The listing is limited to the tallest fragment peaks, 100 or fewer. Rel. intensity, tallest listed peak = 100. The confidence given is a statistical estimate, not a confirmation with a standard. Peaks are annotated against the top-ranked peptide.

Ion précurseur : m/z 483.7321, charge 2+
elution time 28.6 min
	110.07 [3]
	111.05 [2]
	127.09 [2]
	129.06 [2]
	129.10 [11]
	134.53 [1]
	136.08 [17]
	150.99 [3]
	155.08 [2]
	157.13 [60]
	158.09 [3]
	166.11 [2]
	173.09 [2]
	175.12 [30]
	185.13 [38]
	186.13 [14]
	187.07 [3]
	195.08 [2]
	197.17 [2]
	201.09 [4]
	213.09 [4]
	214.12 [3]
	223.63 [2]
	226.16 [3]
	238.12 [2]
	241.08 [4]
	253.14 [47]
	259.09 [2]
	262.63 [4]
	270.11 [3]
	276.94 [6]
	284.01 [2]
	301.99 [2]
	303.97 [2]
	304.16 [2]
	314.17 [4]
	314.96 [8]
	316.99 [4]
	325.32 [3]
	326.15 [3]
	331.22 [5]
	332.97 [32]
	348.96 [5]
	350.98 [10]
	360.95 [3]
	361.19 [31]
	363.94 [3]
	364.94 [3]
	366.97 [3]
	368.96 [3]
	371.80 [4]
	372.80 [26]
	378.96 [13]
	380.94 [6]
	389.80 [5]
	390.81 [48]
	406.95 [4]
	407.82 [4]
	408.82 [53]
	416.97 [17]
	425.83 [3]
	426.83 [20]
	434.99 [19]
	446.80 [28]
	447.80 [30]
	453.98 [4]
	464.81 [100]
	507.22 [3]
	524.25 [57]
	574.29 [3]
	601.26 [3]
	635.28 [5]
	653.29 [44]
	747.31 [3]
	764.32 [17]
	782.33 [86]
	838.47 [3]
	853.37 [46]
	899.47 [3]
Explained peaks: 175.12 -> y1, 304.16 -> y2, 361.19 -> y3, 524.25 -> y4, 262.63 -> y4 2+, 653.29 -> y5, 782.33 -> y6, 853.37 -> y7, 185.13 -> b2, 314.17 -> b3, 158.09 -> y1-NH3, 507.22 -> y4-NH3, 635.28 -> y5-H2O, 764.32 -> y6-H2O, 157.13 -> a2, 173.09 -> int(AE-CO), 187.07 -> int(GE), 201.09 -> int(AE), 241.08 -> int(EE-H2O), 259.09 -> int(EE), 136.08 -> Y immonium
First choice: LAEEYGER (confidence 99%)
PTMs: none | Molecular formula: C41H63N11O16 | Monoisotopic mass: 965.4454 Da | Backbone bonds with an ion: 7 of 7 | Species: Homo sapiens | Measured neutral mass: 965.450 Da

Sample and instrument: Sample source (organism): Homo sapiens. MS2 fragmentation method: HCD.